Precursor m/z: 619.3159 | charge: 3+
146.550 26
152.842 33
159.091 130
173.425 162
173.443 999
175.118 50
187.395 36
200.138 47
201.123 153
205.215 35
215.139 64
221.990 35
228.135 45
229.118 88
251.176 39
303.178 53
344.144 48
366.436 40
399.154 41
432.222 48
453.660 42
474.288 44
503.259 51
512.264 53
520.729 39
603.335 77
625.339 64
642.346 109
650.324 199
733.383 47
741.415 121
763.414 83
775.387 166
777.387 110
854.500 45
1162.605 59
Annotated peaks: 650.32 [y5]; 201.12 [a2]; 159.09 [imm. W]; 777.39 [b13(2+)]; 229.12 [b2]; 763.41 [y6]; 1162.61 [y9]; 303.18 [y2]; 503.26 [y4]; 175.12 [y1]; 432.22 [y3]
Putative peptide: DLSSYKNVWIFAEQR, probability 0.99
Mods: none
Matched intensity: 29%
Bonds covered: 8 of 14
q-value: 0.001
Source protein: Alpha-subunit of electron transfer flavoprotein (etfA1, Q188I8)
Observed mass: 1854.926 Da
Stretches of unproven order: D1-L2, S3-K6, N7-W9

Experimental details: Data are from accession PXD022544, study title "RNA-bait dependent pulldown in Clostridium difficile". The sample material stems from Clostridioides difficile 630. Sample details: strain: 630; material: cell lysate; extract: RNA-bait pull-down eluate (streptavidin beads). Protein digestion was performed with trypsin. Mass spectrometer Orbitrap Fusion, fragmentation HCD.